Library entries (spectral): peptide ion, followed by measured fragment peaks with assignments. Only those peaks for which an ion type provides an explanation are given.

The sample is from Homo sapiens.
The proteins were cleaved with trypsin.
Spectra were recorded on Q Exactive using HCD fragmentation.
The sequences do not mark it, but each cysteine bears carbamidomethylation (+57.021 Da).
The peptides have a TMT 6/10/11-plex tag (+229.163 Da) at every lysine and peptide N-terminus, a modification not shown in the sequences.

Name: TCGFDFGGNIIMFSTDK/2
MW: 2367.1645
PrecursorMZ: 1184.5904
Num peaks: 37
120.081 44 imm F
229.093 25 int GGN
230.170 999 intact tag
303.223 136 a1
331.219 208 b1
359.249 27 y1-NH3
376.161 25 int FGGN
376.276 933 y1
463.254 94 a2
480.156 28 int CGFD
491.249 143 b2
491.303 147 y2
520.276 41 a3
548.270 141 b3
592.351 124 y3
661.373 25 y4-H2O
667.344 172 a4
679.383 266 y4
695.339 123 b4
792.359 25 b5-H2O
810.366 833 b5
826.452 226 y5
1014.457 87 b7
1070.578 169 y7
1071.477 88 b8
1168.504 22 b9-NH3
1176.085 65 precursor-NH3^2+
1270.610 98 a10
1298.601 214 b10
1354.723 30 y10
1383.695 23 a11
1411.689 178 b11
1542.731 67 b12
1558.818 87 y12
1689.797 36 b13
1992.897 27 b16
1993.907 52 b16 13C
Probability: 99%

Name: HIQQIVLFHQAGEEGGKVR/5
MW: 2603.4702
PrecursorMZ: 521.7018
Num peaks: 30
120.081 226 imm F
175.119 271 y1
185.165 207 int IV-CO
187.071 108 int GE
213.160 144 int IV
230.170 945 intact tag
257.139 94 int FH-CO
285.134 172 int FH
304.689 307 b3^2+
339.233 203 a1
367.229 999 b1
368.719 468 b4^2+
373.247 175 y5^2+
425.261 241 b5^2+
437.768 101 y6^2+
466.253 243 y11^3+
480.314 347 b2
530.802 254 y8^2+
566.319 544 y9^2+
608.372 271 b3
621.339 120 y10-H2O^2+
621.837 333 y10-NH3^2+
630.348 500 y10^2+
698.876 152 y11^2+
699.382 240 y11^2+ 13C
736.429 134 b4
772.410 165 y12^2+
874.528 76 y6
878.487 61 y14^2+
1131.630 101 y9
Probability: 99%

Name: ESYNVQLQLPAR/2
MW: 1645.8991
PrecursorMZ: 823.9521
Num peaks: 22
136.076 243 imm Y
175.119 204 y1
230.170 999 intact tag
326.182 250 y3-NH3
331.218 316 a1
343.209 155 y3
359.213 396 b1
439.269 65 y4-NH3
446.246 226 b2
584.350 46 y5
609.308 99 b3
697.433 111 y6
723.351 434 b4
815.444 193 precursor-NH3^2+
924.561 119 y8
950.477 381 b6
1038.606 113 y9
1063.566 142 b7
1191.621 171 b8
1201.663 47 y10
1288.702 268 y11
1304.703 110 b9
Probability: 90%

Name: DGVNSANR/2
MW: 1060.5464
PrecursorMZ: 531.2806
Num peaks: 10
158.092 192 y1-NH3
175.119 999 y1
230.170 905 intact tag
272.136 162 y2-NH3
345.198 213 b1
501.286 245 b3
615.330 294 b4
702.359 192 b5
717.365 847 y7
887.426 199 b7
Probability: 95%